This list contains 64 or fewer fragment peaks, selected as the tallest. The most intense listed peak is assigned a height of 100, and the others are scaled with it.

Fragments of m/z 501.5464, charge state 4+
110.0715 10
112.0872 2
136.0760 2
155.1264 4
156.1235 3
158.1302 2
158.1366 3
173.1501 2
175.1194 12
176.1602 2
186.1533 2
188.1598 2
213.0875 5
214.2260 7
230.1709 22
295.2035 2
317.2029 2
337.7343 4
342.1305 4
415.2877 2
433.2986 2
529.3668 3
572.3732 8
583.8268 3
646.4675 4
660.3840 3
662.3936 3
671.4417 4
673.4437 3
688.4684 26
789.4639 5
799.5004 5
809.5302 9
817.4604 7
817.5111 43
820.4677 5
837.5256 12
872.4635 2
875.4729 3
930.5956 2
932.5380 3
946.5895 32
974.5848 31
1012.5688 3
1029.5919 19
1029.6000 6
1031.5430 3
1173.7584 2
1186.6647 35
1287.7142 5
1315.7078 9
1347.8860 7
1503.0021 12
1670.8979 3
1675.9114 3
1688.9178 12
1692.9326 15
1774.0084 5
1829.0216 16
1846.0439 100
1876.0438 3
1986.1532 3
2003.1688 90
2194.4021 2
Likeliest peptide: [TMT6plex]-SK[TMT6plex]YHPDEVGK[TMT6plex]R 99%
Elemental formula: C81[13C]12H150N21[15N]3O24
Cleavages seen: 9 of 10
From protein: Serrate RNA effector molecule homolog (SRRT, Q9BXP5)
Location: 199-209
Neutral mass: 2002.156 Da
Stretches of unproven order: G9-K10
Fragment matches:
mz,ion
175.1194,y1
295.2035,y3++
688.4684,y4
817.5111,y5
932.5380,y6
1029.5919,y7
583.8268,y8++
317.2029,b1
337.7343,b2++
837.5256,b3
974.5848,b4
1186.6647,b6
1315.7078,b7
572.3732,y3-NH3
671.4417,y4-NH3
799.5004,y5-H2O
1012.5688,y7-NH3
646.4675,a2
809.5302,a3
946.5895,a4
1287.7142,a7
2003.1688,prec
342.1305,internal PDE
110.0715,immonium H
112.0872,immonium R-NH3
136.0760,immonium Y
230.1709,tag ion

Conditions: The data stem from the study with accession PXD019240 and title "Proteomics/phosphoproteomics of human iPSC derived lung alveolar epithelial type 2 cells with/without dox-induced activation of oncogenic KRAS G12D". The sample under study is from Homo sapiens. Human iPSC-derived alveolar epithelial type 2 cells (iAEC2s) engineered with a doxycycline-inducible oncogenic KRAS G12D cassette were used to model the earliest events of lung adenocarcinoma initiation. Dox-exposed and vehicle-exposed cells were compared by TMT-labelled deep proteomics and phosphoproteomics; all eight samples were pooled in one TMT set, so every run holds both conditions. Experimental condition: strain: iPSC line with NKX2-1 GFP and SFTPC tdTomato reporters; material: iPSC-derived alveolar epithelial type 2 cells; genotype: doxycycline-inducible KRAS G12D in AAVS1; extract: whole proteome; tmt mix: doxycycline vs vehicle. Protein digestion was performed with trypsin. Acquired on Q Exactive HF-X. Processing: isotope clusters collapsed and converted to charge 1; other peaks left as measured.